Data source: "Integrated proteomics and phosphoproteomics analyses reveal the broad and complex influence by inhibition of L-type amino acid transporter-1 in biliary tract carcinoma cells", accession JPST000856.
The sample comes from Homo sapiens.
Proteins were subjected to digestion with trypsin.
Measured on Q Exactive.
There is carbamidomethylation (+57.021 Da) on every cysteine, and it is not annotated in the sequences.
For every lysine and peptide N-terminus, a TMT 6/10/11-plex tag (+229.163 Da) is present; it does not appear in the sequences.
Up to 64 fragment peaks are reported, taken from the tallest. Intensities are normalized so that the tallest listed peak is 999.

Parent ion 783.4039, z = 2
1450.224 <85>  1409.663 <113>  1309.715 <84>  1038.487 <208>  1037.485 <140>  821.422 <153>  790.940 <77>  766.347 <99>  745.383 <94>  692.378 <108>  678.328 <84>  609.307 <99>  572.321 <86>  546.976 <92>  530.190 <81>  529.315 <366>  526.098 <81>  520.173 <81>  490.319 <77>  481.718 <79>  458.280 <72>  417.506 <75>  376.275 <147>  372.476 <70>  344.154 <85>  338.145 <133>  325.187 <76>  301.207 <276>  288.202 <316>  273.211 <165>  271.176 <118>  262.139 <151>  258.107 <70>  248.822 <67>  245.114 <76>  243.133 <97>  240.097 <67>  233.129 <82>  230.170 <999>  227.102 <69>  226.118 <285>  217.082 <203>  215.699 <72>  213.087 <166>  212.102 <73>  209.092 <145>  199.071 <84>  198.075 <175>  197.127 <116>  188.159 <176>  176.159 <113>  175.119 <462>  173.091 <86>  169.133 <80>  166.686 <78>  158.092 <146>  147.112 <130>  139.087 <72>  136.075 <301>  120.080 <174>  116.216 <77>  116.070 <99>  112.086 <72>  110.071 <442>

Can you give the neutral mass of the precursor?
M = (m/z − 1.00728) × 2 = 1564.793 Da.

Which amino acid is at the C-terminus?
Arginine, symbol R.

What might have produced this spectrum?
ALDYEQEAELR, very high

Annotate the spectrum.
m/z 112.09: imm. R-NH3
m/z 136.08: imm. Y
m/z 158.09: y(1)-NH3
m/z 175.12: y(1)
m/z 230.17: cleaved tag
m/z 271.18: y(2)-NH3
m/z 273.21: a(1)
m/z 288.20: y(2)
m/z 301.21: b(1)
m/z 529.32: b(3)
m/z 692.38: b(4)
m/z 745.38: y(6)
m/z 821.42: b(5)
m/z 1037.49: y(8)